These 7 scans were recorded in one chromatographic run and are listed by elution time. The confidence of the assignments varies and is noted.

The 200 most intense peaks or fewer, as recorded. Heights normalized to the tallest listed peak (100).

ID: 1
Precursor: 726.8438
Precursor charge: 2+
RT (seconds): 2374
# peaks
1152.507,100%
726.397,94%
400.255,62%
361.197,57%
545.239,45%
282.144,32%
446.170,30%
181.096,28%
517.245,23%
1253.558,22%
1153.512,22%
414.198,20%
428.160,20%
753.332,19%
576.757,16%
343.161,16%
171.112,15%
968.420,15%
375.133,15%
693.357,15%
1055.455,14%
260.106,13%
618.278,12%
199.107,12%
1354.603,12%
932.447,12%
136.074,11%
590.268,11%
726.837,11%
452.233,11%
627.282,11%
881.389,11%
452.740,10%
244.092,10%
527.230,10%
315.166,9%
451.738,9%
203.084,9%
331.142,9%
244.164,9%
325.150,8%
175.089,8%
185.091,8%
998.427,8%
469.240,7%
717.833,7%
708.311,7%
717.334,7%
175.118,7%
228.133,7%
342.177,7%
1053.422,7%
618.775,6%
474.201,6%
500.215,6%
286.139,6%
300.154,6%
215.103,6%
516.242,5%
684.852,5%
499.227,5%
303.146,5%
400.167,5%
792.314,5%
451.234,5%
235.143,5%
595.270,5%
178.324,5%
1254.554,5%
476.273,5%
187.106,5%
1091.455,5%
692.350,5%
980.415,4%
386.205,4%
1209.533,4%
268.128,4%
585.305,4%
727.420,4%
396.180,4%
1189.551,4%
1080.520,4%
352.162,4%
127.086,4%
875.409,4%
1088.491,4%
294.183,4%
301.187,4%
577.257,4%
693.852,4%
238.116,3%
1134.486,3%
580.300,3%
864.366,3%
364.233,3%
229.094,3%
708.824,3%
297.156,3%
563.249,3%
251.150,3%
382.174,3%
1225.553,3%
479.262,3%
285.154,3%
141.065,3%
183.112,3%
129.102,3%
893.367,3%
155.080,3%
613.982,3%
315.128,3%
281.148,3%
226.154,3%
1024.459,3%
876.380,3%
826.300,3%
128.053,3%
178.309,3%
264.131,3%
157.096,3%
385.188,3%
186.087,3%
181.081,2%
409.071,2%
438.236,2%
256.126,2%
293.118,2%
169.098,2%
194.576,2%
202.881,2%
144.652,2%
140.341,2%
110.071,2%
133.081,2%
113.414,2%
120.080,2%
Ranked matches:
1. LNGGLGTTMGC(+47.98)VGPK: medium, 75%
Measured neutral mass: 1451.673 Da
Ions assigned:
244.164	y2 +PK
301.187	y3 +G
400.255	y4 +V
998.427	y10
1225.553	y13 +GGL
228.133	b2 +LN
285.154	b3 +G
342.177	b4 +G
1053.422	b11
1152.507	b12 +V
1209.533	b13 +G
129.102	y1-H2O
226.154	y2-H2O
980.415	y10-H2O
268.128	b3-NH3
325.150	b4-NH3
438.236	b5-NH3
1134.486	b12-H2O
717.833	prec-H2O++
229.094	int NGG
1153.512	b12 isotope

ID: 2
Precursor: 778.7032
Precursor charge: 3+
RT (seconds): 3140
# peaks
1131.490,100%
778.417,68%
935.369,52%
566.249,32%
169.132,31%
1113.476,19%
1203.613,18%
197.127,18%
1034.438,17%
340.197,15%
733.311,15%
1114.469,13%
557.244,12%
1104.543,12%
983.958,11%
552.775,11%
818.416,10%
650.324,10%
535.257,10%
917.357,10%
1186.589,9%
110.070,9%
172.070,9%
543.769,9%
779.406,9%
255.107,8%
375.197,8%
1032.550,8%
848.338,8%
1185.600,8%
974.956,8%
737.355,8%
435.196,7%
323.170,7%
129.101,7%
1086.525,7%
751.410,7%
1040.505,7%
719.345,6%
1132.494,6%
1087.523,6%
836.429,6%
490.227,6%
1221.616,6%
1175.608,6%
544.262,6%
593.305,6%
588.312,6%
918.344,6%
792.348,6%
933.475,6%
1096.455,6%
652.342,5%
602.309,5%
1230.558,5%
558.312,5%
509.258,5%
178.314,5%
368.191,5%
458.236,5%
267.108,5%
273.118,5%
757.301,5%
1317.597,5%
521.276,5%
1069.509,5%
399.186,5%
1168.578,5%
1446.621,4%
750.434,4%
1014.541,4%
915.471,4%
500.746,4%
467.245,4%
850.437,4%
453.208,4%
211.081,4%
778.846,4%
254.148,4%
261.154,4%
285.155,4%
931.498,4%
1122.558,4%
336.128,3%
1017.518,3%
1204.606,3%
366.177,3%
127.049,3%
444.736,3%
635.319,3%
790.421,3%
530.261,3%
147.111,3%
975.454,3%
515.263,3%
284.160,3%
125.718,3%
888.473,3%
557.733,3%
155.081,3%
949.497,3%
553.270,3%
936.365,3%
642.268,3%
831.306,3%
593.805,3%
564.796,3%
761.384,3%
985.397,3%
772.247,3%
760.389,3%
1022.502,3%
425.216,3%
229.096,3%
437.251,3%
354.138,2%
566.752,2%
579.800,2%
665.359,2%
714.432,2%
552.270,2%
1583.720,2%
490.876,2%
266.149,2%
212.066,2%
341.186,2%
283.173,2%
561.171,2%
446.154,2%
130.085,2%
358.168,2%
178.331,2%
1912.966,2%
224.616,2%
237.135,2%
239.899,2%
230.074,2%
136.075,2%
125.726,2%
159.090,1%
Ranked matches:
1. GNT(-18.01)IGNIVHESVPVSDNEDNNK: medium, 70%
Measured neutral mass: 2333.088 Da
Ions assigned:
147.111	y1 +K
261.154	y2 +N
375.197	y3 +N
490.227	y4 +D
733.311	y6 +NE
848.338	y7 +D
935.369	y8 +S
1034.438	y9 +V
1131.490	y10 +P
566.249	y10++
1230.558	y11 +V
1317.597	y12 +S
1446.621	y13 +E
792.348	y14++ +H
983.958	y18++
1040.505	y19++ +I
172.070	b2 +GN
255.107	b3 +T(-18.01)
368.191	b4 +I
425.216	b5 +G
652.342	b7 +NI
751.410	b8 +V
888.473	b9 +H
444.736	b9++
1017.518	b10 +E
509.258	b10++
1104.543	b11 +S
552.775	b11++
1203.613	b12 +V
602.309	b12++
129.101	y1-H2O
130.085	y1-NH3
358.168	y3-NH3
831.306	y7-NH3
917.357	y8-H2O
918.344	y8-NH3
1113.476	y10-H2O
557.244	y10-H2O++
557.733	y10-NH3++
974.956	y18-H2O++
635.319	b7-NH3
500.746	b10-NH3++
1086.525	b11-H2O
543.769	b11-H2O++
544.262	b11-NH3++
1185.600	b12-H2O
1186.589	b12-NH3
593.305	b12-H2O++
340.197	a4
169.132	int T(-18.01)I-CO
197.127	int T(-18.01)I
237.135	int VH
254.148	int T(-18.01)IG
266.149	int SVP-H2O
267.108	int HE
284.160	int SVP
285.155	int IGN
336.128	int HES-H2O
354.138	int HES
366.177	int VHE
399.186	int PVSD
446.154	int SDNE
453.208	int VHES
642.268	int PVSDNE
110.070	H immonium
566.752	y10++ isotope
593.805	b12-H2O++ isotope
936.365	y8 isotope
975.454	y18-H2O++ isotope
1087.523	b11-H2O isotope
1114.469	y10-H2O isotope
1132.494	y10 isotope
1204.606	b12 isotope

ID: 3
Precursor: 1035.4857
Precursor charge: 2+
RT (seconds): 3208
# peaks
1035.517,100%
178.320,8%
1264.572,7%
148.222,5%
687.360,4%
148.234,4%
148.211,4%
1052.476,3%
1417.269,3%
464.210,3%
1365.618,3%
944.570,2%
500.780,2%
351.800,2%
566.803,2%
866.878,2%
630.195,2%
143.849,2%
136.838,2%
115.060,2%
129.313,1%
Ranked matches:
1. YQTAIQTPDYSN(+0.98)GPSALDK: fairly high, 85%
Share of listed intensity explained: 12%; Measured neutral mass: 2068.957 Da; Order taken from the database: Y1-A4, I5-Q6, P8-D9, Y10-N12, G13-K19
Ions assigned:
687.360	y7
1052.476	y10 +YSN(+0.98)
1264.572	y12 +PD
1365.618	y13 +T
464.210	b4

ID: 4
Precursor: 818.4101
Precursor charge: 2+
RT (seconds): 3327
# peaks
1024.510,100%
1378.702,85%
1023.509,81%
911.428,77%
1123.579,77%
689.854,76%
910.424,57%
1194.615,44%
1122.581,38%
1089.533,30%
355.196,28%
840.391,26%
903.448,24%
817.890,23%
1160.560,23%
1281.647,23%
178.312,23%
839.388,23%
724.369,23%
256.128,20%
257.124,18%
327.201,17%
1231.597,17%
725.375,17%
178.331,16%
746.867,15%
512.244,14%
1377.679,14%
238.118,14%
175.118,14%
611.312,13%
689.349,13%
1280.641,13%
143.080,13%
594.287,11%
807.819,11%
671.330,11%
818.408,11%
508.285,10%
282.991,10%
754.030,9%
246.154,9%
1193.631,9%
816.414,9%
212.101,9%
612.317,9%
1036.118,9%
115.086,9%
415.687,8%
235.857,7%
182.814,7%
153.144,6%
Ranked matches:
1. AANPSAVIADSEYVAR selected as M+2: fairly high, 90%
Share of listed intensity explained: 67%; Measured neutral mass: 1634.806 Da (M+2 peak); Order taken from the database: S11-E12, Y13-V14
Ions assigned:
175.118	y1 +R
246.154	y2 +A
508.285	y4 +YV
724.369	y6 +SE
839.388	y7 +D
910.424	y8 +A
1023.509	y9 +I
1122.581	y10 +V
1193.631	y11 +A
1280.641	y12 +S
1377.679	y13 +P
689.349	y13++
143.080	b2 +AA
257.124	b3 +N
512.244	b6 +PSA
611.312	b7 +V
594.287	b7-NH3
115.086	a2
238.118	int PSA-H2O
256.128	int PSA
355.196	int PSAV
612.317	b7 isotope
689.854	y13++ isotope
725.375	y6 isotope
840.391	y7 isotope
911.428	y8 isotope
1024.510	y9 isotope
1123.579	y10 isotope
1281.647	y12 isotope

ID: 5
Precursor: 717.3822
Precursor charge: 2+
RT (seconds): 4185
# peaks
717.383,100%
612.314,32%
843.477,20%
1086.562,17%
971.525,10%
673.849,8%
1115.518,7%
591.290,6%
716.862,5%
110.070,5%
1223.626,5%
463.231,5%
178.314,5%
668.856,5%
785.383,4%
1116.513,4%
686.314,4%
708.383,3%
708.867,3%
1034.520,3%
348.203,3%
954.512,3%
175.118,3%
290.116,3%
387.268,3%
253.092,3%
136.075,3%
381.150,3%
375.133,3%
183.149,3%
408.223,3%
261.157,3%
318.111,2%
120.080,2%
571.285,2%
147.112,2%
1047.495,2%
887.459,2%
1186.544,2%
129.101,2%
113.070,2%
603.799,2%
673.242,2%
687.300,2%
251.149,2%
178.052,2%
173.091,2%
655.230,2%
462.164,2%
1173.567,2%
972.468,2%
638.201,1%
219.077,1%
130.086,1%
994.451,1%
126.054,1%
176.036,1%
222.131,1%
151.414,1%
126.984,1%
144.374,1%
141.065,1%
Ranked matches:
1. PLHDQPMLDVIR: high, 99%
Share of listed intensity explained: 68%; Measured neutral mass: 1432.750 Da; Order taken from the database: P6-D9, V10-I11
Ions assigned:
175.118	y1 +R
387.268	y3 +VI
843.477	y7
1086.562	y9 +DQ
1223.626	y10 +H
612.314	y10++
668.856	y11++ +L
348.203	b3 +PLH
463.231	b4 +D
591.290	b5 +Q
1047.495	b9
954.512	y8-NH3
603.799	y10-NH3++
183.149	a2
708.383	prec-H2O++
708.867	prec-NH3++
717.383	prec++
251.149	int LH
253.092	int HD
381.150	int HDQ
110.070	H immonium

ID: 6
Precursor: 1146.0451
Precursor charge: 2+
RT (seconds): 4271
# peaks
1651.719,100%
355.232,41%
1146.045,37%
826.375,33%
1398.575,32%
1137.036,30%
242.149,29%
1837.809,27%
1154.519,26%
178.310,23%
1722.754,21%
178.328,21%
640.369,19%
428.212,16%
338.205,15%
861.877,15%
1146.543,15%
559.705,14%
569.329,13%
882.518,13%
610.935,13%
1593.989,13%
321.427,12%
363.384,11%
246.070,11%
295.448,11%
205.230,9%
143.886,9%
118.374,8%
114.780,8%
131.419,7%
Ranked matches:
1. QLIVDAPGVEDGQWEQTYDK: fairly high, 90%
Share of listed intensity explained: 70%; Measured neutral mass: 2290.076 Da; Order taken from the database: Q1-L2, P7-V9, E10-D11, G12-K20
Ions assigned:
1154.519	y9
1398.575	y11 +ED
1651.719	y14 +PGV
826.375	y14++
1722.754	y15 +A
861.877	y15++
1837.809	y16 +D
242.149	b2 +QL
355.232	b3 +I
569.329	b5 +VD
640.369	b6 +A
338.205	b3-NH3
1137.036	prec-H2O++
1146.045	prec++
1146.543	prec++ isotope

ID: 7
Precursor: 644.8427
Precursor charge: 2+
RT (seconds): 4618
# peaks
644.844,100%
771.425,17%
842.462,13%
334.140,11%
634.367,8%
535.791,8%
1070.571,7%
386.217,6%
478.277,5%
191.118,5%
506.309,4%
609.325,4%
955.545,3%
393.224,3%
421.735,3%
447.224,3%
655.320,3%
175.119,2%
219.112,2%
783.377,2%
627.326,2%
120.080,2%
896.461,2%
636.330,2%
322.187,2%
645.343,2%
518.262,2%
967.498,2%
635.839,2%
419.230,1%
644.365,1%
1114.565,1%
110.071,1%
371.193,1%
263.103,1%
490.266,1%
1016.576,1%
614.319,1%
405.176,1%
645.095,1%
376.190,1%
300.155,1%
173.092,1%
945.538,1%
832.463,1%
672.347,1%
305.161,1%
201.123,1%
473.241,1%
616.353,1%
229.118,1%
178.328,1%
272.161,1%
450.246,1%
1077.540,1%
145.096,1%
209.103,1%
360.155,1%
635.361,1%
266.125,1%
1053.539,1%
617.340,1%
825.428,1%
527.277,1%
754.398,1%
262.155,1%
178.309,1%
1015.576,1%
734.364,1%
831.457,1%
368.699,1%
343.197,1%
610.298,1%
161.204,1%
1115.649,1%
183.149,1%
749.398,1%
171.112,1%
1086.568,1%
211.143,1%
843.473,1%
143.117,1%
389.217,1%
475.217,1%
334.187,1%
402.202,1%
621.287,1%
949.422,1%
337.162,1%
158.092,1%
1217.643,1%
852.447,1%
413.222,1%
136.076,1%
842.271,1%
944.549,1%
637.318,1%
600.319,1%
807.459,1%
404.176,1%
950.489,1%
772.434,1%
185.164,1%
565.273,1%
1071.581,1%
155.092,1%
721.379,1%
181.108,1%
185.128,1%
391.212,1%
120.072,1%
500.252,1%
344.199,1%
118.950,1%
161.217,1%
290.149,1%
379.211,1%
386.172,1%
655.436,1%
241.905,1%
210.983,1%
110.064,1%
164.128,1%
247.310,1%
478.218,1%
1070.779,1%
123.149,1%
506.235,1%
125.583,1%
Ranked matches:
1. AFDLAHQLAFR: high, 99%
Share of listed intensity explained: 91%; Measured neutral mass: 1287.671 Da; Order taken from the database: none
Ions assigned:
175.119	y1 +R
322.187	y2 +F
393.224	y3 +A
506.309	y4 +L
634.367	y5 +Q
771.425	y6 +H
386.217	y6++
842.462	y7 +A
421.735	y7++
955.545	y8 +L
478.277	y8++
1070.571	y9 +D
535.791	y9++
1217.643	y10 +F
609.325	y10++
219.112	b2 +AF
334.140	b3 +D
447.224	b4 +L
518.262	b5 +A
655.320	b6 +H
783.377	b7 +Q
896.461	b8 +L
967.498	b9 +A
1114.565	b10 +F
158.092	y1-NH3
305.161	y2-NH3
617.340	y5-NH3
754.398	y6-NH3
413.222	y7-NH3++
1053.539	y9-NH3
527.277	y9-NH3++
600.319	y10-H2O++
500.252	b5-H2O
191.118	a2
419.230	a4
490.266	a5
627.326	a6
1086.568	a10
635.839	prec-H2O++
636.330	prec-NH3++
644.844	prec++
181.108	int AH-CO
185.128	int LA
201.123	int DL-CO
209.103	int AH
229.118	int DL
263.103	int FD
266.125	int HQ
300.155	int DLA
337.162	int AHQ
379.211	int HQL
450.246	int LAHQ
110.071	H immonium
120.080	F immonium
645.343	prec++ isotope
772.434	y6 isotope
843.473	y7 isotope
1071.581	y9 isotope

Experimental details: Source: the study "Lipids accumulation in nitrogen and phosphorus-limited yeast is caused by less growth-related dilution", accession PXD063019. Species listed for the study: Yarrowia lipolytica and Rhodotorula toruloides. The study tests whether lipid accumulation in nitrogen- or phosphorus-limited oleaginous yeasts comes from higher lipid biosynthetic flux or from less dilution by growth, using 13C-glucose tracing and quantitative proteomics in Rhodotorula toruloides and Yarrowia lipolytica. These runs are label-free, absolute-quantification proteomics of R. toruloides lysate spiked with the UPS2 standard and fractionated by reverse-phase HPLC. Recorded for this sample: strain: IFO0880; material: cells; method: label-free data-dependent acquisition, Orbitrap Fusion Lumos. Digest: trypsin. Fragmentation method: HCD.